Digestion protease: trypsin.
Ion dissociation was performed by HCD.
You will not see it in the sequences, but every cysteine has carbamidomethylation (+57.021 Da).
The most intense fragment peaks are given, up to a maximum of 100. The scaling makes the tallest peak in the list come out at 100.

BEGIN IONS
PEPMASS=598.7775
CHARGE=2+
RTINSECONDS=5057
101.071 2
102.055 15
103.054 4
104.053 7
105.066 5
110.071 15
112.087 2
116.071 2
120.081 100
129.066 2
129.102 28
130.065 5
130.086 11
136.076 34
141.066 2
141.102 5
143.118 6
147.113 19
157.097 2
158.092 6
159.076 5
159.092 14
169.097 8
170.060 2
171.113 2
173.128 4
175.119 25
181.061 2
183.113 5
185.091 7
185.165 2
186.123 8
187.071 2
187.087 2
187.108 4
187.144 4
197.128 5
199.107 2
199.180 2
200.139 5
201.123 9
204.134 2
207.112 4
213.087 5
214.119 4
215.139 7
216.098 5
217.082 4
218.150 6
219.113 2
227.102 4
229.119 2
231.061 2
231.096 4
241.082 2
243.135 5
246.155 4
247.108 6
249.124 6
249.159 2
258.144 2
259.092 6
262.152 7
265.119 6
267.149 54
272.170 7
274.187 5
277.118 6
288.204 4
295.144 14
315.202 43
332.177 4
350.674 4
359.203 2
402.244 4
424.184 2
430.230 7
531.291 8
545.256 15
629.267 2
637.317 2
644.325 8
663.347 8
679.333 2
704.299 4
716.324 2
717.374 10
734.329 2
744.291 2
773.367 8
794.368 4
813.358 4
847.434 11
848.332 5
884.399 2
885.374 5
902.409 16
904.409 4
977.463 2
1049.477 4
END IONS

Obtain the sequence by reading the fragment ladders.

Precursor m/z = 598.7775, charge = 2+, neutral mass = 1195.540 Da.

The y series goes from the C-terminus, and its starting value is water plus a proton (19.018):
y1 147.113: +128.095 = K
y2 218.150: +71.037 = A
y3 315.202: +97.052 = P
y4 430.230: +115.028 = D
y5 545.256: +115.026 = perhaps D
y6 644.325: +99.069 = V
y7 773.367: +129.042 = E
y8 902.409: +129.042 = E
y9 1049.477: +147.068 = F
MH+ - last y ion: 147.07 = F

The b-ion series, read from the N-terminus, with a start of 1.007 (one proton):
b2 295.144: +294.137 = perhaps F + F
b3 424.184: +129.040 = E

These steps get as far as FFEEV[gap 115.026]DPAK, leaving the gaps open.

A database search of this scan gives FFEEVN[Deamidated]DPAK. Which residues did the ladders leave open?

The gap of 115.026 is N[Deamidated], calculated 115.027.
The whole peptide comes to 1195.540 Da, against 1195.540 measured.

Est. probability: 0.99
Assigned peaks:
147.113	y1
218.150	y2
315.202	y3
430.230	y4
545.256	y5
644.325	y6
773.367	y7
902.409	y8
1049.477	y9
295.144	b2
424.184	b3
129.102	y1-H2O
130.086	y1-NH3
200.139	y2-H2O
201.123	y2-NH3
884.399	y8-H2O
267.149	a2
141.102	PA-CO internal
169.097	PA internal
185.091	DP-CO internal
213.087	DP internal
229.119	EV internal
231.061	N[Deamidated]D internal
231.096	EE-CO internal
241.082	EE-H2O internal
249.124	FE-CO internal
259.092	EE internal
277.118	FE internal
102.055	Imm-E
120.081	Imm-F